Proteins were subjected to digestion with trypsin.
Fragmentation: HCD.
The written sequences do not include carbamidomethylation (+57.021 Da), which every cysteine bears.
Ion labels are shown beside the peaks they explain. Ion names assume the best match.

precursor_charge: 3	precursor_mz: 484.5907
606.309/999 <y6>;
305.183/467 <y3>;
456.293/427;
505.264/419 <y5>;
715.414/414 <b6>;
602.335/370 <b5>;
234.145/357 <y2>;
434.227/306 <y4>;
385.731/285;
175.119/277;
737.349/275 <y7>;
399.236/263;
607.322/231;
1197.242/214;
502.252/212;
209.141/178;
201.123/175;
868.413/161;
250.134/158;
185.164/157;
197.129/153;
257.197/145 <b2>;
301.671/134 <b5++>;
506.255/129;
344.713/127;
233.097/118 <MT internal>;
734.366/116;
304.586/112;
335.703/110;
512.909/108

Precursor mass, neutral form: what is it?
Computed: 1450.750 Da. Method: (m/z − 1.00728) × 3.

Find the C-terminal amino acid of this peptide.
The residue is lysine (K).

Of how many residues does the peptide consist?
Length: 13 residues.

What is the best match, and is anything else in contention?
KKMVDIMTAEASK
Assignment confidence: 0.99
Alternative assignments: none

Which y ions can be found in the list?
y2, y3, y4, y5, y6 and y7.

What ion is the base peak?
The annotation at m/z 606.309 is y6, which stands for the last 6 residues (TAEASK), charge 1+.